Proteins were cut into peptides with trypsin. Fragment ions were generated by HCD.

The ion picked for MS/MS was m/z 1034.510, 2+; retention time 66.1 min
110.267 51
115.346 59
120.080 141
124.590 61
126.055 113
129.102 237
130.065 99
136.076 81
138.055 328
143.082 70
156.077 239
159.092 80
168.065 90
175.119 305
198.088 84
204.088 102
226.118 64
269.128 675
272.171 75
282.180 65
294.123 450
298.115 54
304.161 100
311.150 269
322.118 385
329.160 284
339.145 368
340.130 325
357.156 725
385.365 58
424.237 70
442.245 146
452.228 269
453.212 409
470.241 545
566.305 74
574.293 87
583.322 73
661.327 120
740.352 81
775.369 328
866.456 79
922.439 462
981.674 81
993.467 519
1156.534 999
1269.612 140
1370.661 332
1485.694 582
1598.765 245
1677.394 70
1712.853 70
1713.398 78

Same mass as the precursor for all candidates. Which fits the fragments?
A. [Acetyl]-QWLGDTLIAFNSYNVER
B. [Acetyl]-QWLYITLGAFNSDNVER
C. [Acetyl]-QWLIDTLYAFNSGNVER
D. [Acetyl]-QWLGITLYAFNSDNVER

C
Matching the b and y ions to the spectrum gives 5 for A, 5 for B, 15 for C and 5 for D.

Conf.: 0.99
Peak identities:
120.080 → imm. F
136.076 → imm. Y
143.082 → a1
159.092 → imm. W
175.119 → y1
304.161 → y2
329.160 → a2
339.145 → b2-H2O
340.130 → b2-NH3
357.156 → b2
442.245 → a3
452.228 → b3-H2O
453.212 → b3-NH3
470.241 → b3
566.305 → b4-NH3
574.293 → y5
583.322 → b4
661.327 → y6
775.369 → y7
922.439 → y8
993.467 → y9
1156.534 → y10
1269.612 → y11
1370.661 → y12
1485.694 → y13
1598.765 → y14